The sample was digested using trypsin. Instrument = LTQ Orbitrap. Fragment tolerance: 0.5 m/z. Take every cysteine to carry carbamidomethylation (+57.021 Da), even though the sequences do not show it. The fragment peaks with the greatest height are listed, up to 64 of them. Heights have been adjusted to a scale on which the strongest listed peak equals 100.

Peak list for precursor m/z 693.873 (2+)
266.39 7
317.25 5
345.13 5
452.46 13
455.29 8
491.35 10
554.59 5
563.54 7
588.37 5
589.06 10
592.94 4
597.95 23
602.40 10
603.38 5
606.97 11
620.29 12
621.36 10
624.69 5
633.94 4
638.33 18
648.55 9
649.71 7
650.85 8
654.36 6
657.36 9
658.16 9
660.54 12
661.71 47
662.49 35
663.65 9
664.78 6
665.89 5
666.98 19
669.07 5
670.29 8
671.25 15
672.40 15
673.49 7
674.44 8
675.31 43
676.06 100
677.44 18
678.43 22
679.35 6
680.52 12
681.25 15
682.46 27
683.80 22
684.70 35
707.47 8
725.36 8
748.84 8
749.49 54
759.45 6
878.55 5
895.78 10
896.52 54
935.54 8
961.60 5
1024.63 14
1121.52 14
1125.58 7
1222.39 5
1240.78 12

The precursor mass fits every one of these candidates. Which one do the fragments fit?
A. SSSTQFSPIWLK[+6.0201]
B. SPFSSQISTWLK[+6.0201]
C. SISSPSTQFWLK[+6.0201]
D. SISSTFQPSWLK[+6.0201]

Candidate A.

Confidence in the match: 0.99
Interpreted peaks:
266.39,y2
452.46,y3
662.49,y5
749.49,y6
896.52,y7
1024.63,y8
1125.58,y9
563.54,y9 2+
606.97,y10 2+
491.35,b5
638.33,b6
725.36,b7
935.54,b9
1121.52,b10
878.55,y7-H2O
597.95,y10-H2O 2+
345.13,b4-H2O
620.29,b6-H2O
707.47,b7-H2O
684.70,precursor-H2O 2+
663.65,y5 13C